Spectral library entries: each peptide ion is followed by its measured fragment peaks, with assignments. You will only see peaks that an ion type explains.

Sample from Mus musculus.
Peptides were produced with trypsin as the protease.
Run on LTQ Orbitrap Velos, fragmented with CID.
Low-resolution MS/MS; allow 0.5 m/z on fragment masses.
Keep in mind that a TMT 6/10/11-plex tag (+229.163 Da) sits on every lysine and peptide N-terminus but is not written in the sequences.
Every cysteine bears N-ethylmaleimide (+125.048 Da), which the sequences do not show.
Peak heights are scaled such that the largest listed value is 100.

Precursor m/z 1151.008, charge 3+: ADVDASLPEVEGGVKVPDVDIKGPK
530.4 -- 13 y3
608.1 -- 15 y7(2+)
630.3 -- 26 b4
631.3 -- 9 b4 iso1
714.1 -- 16 y9(2+)
788.4 -- 14 b6
789.6 -- 9 b6 iso1
883.5 -- 22 b7-H2O
901.5 -- 27 b7
902.5 -- 17 b7 iso1
941.4 -- 15 y21(3+)
963.7 -- 50 b15(2+)
1000.6 -- 56 y5
1001.7 -- 30 y5 iso1
1013.3 -- 100 b16(2+)
1048.8 -- 54 y14(2+)
1098.7 -- 13 y6-NH3
1113.2 -- 11 y15(2+)
1119.3 -- 44 b18(2+)
1163.0 -- 9 y16(2+)
1214.7 -- 35 y7
1215.7 -- 16 y7 iso1
1226.5 -- 44 b10 or b20(2+)
1276.0 -- 81 y18(2+)
1355.7 -- 9 b11
1376.0 -- 19 y20(2+)
1411.6 -- 85 y21(2+)
1426.8 -- 57 y9
1427.7 -- 40 y9 iso1
1461.6 -- 15 b22(2+)
1518.8 -- 38 y23(2+)
1526.0 -- 17 y10
1526.9 -- 10 y10 iso1
1576.4 -- 14 y24(2+)
Reliability: 99%

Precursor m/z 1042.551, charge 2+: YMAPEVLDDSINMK
376.4 -- 10 y1
393.2 -- 20 b1
496.2 -- 8 a2
524.2 -- 35 b2
567.4 -- 13 a3
595.3 -- 45 b3
621.3 -- 15 y3
734.4 -- 7 y4
821.4 -- 79 y5
822.5 -- 10 y5 iso1
920.5 -- 26 b6
936.5 -- 37 y6
1051.6 -- 12 y7
1148.5 -- 51 b8
1149.6 -- 11 b8 iso1
1164.4 -- 21 y8
1165.6 -- 7 y8 iso1
1263.6 -- 65 y9 or b9
1350.6 -- 9 b10
1445.6 -- 9 b11-H2O
1472.7 -- 7 y11-NH3
1489.7 -- 100 y11
1490.7 -- 30 y11 iso1
1560.7 -- 32 y12
1691.7 -- 12 y13 or b13-NH3
Reliability: 99%

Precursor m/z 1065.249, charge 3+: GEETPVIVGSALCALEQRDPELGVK
376.2 -- 5 y1
416.3 -- 3 b2
517.3 -- 3 a3
532.4 -- 6 y3
545.2 -- 7 b3
627.5 -- 3 y4-H2O
645.4 -- 8 y4
646.3 -- 13 b4
647.3 -- 4 b4 iso1
842.5 -- 9 b6
843.4 -- 4 b6 iso1
871.5 -- 39 y6
872.5 -- 24 y6 iso1
955.5 -- 9 b7
956.4 -- 4 b7 iso1
968.6 -- 3 y7-H2O
986.6 -- 4 y7
1054.6 -- 4 b8
1055.6 -- 3 b8 iso1
1104.8 -- 4 b18(2+)
1162.3 -- 100 b19(2+)
1176.9 -- 3 y19(2+)
1269.5 -- 4 b11
1275.2 -- 43 b21(2+) or y21(2+)
1325.5 -- 11 y22(2+)
1332.0 -- 7 b22(2+)
1360.5 -- 5 b23(2+)
1390.2 -- 11 y23(2+)
1410.0 -- 9 b24(2+)
1610.9 -- 4 b13
Reliability: 99%

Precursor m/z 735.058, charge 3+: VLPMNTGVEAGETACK
376.1 -- 15 y1
442.4 -- 12 b2
521.5 -- 11 b8(2+)
585.9 -- 21 b9(2+)
604.3 -- 57 y2
605.3 -- 14 y2 iso1
621.3 -- 24 b10(2+)
649.9 -- 14 b11(2+)
675.3 -- 23 y3
714.5 -- 21 b12(2+)
756.0 -- 28 b13-H2O(2+)
765.0 -- 38 b13(2+)
776.3 -- 11 y4
791.3 -- 100 b14-H2O(2+)
800.5 -- 40 b14(2+)
885.6 -- 6 b6
914.6 -- 21 b15(2+) or a7
944.4 -- 13 y6-H2O
962.5 -- 9 y6
1041.5 -- 9 b8
1144.5 -- 6 y8-H2O
1170.4 -- 6 b9
Reliability: 99%